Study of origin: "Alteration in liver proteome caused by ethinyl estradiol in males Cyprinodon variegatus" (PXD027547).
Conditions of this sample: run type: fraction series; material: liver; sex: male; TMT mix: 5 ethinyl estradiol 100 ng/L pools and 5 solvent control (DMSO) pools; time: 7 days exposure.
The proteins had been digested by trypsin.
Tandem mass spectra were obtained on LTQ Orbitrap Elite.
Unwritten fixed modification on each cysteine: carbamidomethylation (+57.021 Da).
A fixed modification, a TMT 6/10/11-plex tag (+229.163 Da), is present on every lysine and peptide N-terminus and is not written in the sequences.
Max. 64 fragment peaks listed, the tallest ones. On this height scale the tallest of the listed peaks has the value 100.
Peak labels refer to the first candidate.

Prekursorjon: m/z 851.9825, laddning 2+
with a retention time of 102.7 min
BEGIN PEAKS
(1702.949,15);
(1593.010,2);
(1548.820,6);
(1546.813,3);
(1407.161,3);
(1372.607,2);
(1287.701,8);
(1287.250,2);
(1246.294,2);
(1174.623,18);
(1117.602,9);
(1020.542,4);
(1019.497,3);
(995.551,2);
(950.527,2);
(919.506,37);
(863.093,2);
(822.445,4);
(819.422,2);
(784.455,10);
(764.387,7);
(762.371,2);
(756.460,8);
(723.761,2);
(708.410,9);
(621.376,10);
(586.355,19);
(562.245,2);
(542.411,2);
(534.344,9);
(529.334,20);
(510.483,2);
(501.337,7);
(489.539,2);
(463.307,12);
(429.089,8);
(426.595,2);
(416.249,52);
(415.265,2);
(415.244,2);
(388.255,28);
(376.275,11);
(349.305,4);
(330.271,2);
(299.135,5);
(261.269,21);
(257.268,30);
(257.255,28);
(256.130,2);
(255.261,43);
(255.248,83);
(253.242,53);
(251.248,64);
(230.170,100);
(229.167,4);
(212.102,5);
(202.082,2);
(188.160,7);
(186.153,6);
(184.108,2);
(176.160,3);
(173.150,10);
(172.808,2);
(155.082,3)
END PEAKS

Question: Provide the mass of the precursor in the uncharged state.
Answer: 1701.950 Da = 2 × (m/z − 1.00728).

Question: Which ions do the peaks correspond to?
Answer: 230.170 is whole tag, 256.130 is internal-GPT, 299.135 is internal-PNS, 376.275 is y1+, 388.255 is a1+, 416.249 is b1+, 463.307 is y2+, 501.337 is a2+, 529.334 is b2+, 534.344 is y3+, 586.355 is b3+, 621.376 is y4+, 708.410 is y5+, 756.460 is a5+, 784.455 is b5+, 822.445 is y6+, 919.506 is y7+, 995.551 is b7+, 1020.542 is y8+, 1117.602 is y9+, 1174.623 is y10+, 1287.701 is y11+, 1702.949 is p+

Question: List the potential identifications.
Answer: WLGPTPNSSASK (confidence 0.99)

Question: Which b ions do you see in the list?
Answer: b1, b2, b3, b5 and b7.